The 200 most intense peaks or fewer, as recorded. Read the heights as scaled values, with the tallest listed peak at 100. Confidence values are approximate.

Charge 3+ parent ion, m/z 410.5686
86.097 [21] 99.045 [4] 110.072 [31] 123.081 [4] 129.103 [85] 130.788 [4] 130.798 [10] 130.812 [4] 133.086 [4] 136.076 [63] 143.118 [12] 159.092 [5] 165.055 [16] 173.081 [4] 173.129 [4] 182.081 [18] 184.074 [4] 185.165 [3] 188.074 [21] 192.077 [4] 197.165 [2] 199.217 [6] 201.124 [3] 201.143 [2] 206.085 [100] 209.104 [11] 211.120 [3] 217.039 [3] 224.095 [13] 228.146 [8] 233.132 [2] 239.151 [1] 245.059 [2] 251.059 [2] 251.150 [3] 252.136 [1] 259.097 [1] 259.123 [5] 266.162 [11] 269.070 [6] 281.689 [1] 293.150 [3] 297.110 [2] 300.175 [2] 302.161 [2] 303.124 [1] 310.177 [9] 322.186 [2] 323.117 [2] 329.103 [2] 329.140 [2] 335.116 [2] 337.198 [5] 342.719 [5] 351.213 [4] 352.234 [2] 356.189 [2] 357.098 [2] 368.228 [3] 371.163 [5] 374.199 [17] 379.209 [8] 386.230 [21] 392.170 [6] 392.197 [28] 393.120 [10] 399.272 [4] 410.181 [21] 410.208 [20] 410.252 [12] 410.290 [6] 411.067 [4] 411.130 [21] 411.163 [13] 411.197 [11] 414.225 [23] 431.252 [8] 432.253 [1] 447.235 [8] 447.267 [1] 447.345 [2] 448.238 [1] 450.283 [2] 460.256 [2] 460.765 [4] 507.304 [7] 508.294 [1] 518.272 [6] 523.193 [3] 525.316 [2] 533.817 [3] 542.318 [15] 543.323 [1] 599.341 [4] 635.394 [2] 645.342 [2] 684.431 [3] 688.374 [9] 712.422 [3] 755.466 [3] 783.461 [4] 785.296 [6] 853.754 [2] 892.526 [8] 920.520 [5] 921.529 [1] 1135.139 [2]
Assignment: RAWKGIAHKY
Chance of being right: 99%
Also possible: n/a
PTMs: none | Chemical formula: C58H88N18O12 | Mass error: +0.9 ppm | Cleavages seen: 8 of 9 | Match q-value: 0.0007 | Protein: Inositol 1,4,5-trisphosphate receptor-interacting protein (ITPRIP, Q8IWB1) | Protein positions: 310-319 | Neutral mass: 1228.684 Da | Order not fixed by the main ion series: R1-A2
Labelled peaks: 86.097: imm. L/I | 110.072: imm. H | 136.076: imm. Y | 159.092: imm. W | 182.081: y(1)+ | 211.120: b(2)-NH3+ | 228.146: b(2)+ | 293.150: y(2)-NH3+ | 300.175: b(5)++ | 310.177: y(2)+ | 322.186: int(IAH) | 337.198: int(AHK) | 379.209: int(GIAH) | 386.230: a(3)+ | 414.225: b(3)+ | 447.235: y(3)+ | 448.238: y(3)+ iso1 | 450.283: int(IAHK) | 460.765: b(8)++ | 518.272: y(4)+ | 542.318: b(4)+ | 543.323: b(4)+ iso1 | 599.341: b(5)+ | 684.431: a(6)+ | 688.374: y(6)+ | 712.422: b(6)+ | 755.466: a(7)+ | 783.461: b(7)+ | 892.526: a(8)+ | 920.520: b(8)+ | 921.529: b(8)+ iso1

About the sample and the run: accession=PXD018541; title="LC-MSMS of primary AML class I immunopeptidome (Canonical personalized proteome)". Sampled organism(s): Homo sapiens. Conditions of this sample: material: leukemic blasts; clinical group: acute myeloid leukemia; extract: MHC class I peptides. There was no protease digestion in this experiment. Spectrometer: Q Exactive HF.